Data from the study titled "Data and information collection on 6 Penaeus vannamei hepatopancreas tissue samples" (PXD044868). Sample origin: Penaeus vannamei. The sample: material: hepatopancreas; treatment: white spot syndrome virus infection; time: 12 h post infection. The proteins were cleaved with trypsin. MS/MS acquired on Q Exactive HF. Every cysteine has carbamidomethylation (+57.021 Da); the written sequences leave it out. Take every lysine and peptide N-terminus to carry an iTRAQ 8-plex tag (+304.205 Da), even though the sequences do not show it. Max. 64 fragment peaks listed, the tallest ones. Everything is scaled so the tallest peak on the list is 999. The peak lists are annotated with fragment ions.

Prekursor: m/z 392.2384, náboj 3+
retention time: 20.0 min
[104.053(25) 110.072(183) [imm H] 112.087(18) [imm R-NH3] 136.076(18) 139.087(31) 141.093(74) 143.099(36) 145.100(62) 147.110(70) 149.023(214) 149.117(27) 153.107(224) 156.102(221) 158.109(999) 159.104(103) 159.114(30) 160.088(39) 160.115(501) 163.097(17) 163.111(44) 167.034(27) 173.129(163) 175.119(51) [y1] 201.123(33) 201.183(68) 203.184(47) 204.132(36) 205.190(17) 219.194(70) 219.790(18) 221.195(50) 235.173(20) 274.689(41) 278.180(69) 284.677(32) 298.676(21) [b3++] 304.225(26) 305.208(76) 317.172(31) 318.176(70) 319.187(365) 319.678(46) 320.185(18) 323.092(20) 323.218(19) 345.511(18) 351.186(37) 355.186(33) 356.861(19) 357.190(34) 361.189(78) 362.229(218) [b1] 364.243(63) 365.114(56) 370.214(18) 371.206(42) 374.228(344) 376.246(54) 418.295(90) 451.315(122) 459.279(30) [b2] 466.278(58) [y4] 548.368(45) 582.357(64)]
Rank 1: GPHIPPPR
Assignment confidence: 25%
Precursor neutral mass: 1173.693 Da